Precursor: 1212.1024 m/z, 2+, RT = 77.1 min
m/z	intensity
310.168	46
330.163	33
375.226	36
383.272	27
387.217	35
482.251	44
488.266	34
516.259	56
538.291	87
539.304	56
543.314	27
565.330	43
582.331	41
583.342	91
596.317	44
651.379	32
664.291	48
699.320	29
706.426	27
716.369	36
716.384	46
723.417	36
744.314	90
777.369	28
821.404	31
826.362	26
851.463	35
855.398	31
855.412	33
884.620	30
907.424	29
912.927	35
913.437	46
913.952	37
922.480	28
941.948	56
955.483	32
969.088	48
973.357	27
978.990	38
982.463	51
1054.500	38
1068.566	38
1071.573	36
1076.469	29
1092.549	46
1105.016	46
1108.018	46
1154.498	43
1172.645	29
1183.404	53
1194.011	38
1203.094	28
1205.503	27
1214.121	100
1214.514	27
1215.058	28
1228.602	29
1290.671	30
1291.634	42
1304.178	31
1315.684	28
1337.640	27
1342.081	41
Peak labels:
375.23  y(3) +VTR
538.29  y(4) +Y
651.38  y(5) +I
851.46  y(7) +EA
922.48  y(8) +A
912.93  y(16)²⁺
1105.02  y(20)²⁺
330.16  b(3) +TLD
1068.57  b(10)
1228.60  b(11) +C(cam)
855.40  y(15)-H2O²⁺
1203.09  prec-H2O²⁺
Likeliest peptide: TLDVLGPC(cam)LVC(cam)GTDAEAIYVTR
Probability correct: 70%
Not ruled out: n/a
Neutral mass: 2422.190 Da

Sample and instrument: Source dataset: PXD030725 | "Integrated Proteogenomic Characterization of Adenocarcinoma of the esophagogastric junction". The analysed material came from Homo sapiens. Sample details: material: esophagogastric junction tissue. Protease: trypsin. Instrument: autoflex.